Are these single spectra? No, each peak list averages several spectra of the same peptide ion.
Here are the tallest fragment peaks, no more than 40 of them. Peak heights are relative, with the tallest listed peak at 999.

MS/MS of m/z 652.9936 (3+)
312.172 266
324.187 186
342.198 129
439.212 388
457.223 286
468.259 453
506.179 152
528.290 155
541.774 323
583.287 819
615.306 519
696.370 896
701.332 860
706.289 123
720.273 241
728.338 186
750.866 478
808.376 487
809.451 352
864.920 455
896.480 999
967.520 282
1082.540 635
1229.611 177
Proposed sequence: EVLDVGDFN(deam)ASLLDGVHR [high]
Chemical formula: C85H133N23O30
Cleavages seen: 13 of 17
Order taken from the database: E1-V2, G6-D7, G15-V16, H17-R18
Annotation: 896.48 is y8, 696.37 is y6, 701.33 is y13²⁺, 583.29 is y5, 1082.54 is y10, 615.31 is y11²⁺, 808.38 is y15²⁺, 750.87 is y14²⁺, 864.92 is y16²⁺, 468.26 is y4, 439.21 is b4-H2O, 809.45 is y7, 541.77 is y10²⁺, 457.22 is b4, 967.52 is y9, 312.17 is y2, 728.34 is b7, 324.19 is b3-H2O, 1229.61 is y11, 342.20 is b3

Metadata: Sample source (organism): Zea mays. Fragmented by CID.